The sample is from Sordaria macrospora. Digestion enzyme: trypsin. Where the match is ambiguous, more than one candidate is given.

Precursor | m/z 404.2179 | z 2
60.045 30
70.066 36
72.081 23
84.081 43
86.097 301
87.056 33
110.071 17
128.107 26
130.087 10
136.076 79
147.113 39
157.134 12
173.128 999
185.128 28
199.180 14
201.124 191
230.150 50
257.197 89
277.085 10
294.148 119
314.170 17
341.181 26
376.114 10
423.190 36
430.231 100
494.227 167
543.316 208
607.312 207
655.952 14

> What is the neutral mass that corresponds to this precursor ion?
Multiplying (m/z − 1.00728) by 2 gives a neutral mass of 806.421 Da.

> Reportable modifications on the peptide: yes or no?
Yes, list oxidation on M6.

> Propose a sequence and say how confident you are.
{"SIIAEM(+15.99)K": 0.99}

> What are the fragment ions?
a2 at 173.13, immonium L/I at 86.10, y5-CH4SO at 543.32, y5 at 607.31, b2 at 201.12, y4 at 494.23, y2 at 294.15, y4-CH4SO at 430.23, y2-CH4SO at 230.15, immonium K-NH3 at 84.08, y1 at 147.11, y3 at 423.19, a1 at 60.05, internal IA at 185.13, internal IAE at 314.17, internal IA-CO at 157.13, internal EM(+15.99) at 277.09, y1-NH3 at 130.09

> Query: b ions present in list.
b2.

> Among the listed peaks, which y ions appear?
y1, y2, y3, y4 and y5.

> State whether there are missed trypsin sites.
Zero missed sites.

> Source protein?
2-nitropropane dioxygenase (SMACR_03971, A0A8S8ZZX3), residues 64 to 70.